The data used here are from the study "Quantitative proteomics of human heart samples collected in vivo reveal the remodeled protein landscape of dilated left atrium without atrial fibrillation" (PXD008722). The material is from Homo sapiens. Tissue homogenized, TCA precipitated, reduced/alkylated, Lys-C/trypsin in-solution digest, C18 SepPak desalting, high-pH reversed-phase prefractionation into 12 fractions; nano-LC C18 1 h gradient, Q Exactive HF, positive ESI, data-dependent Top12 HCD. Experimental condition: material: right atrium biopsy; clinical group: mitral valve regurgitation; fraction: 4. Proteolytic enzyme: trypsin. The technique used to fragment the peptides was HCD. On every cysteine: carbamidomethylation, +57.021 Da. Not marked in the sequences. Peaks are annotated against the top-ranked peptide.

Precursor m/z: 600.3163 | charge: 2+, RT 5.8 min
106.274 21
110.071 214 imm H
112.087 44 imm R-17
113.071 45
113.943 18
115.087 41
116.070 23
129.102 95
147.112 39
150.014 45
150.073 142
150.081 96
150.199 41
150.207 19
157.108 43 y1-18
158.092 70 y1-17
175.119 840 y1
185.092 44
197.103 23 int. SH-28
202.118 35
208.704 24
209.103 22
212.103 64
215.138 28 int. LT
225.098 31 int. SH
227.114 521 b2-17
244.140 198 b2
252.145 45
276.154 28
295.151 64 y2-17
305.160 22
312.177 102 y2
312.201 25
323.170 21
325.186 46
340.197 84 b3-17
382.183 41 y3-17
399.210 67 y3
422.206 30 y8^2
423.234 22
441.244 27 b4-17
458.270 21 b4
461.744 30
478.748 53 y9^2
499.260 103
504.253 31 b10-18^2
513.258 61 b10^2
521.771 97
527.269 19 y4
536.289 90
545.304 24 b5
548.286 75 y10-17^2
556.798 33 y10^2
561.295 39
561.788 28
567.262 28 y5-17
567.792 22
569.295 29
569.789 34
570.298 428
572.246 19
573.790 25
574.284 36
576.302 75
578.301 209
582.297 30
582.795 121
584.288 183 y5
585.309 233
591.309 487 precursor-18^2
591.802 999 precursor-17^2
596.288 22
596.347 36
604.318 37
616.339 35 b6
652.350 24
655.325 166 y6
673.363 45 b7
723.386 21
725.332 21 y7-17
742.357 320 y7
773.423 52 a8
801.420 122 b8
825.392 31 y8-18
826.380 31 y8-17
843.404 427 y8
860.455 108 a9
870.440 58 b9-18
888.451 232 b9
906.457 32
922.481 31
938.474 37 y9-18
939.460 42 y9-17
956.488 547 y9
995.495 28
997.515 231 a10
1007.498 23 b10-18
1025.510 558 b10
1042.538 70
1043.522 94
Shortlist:
1. SRLTSAGQSHR, probability 99%
Elemental formula: C47H82N20O17
Error: +1.1 ppm
Explained intensity: 71%
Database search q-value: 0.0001
Protein match: Myopalladin (MYPN, Q86TC9)
Protein's organism: Homo sapiens
Measured neutral mass: 1198.618 Da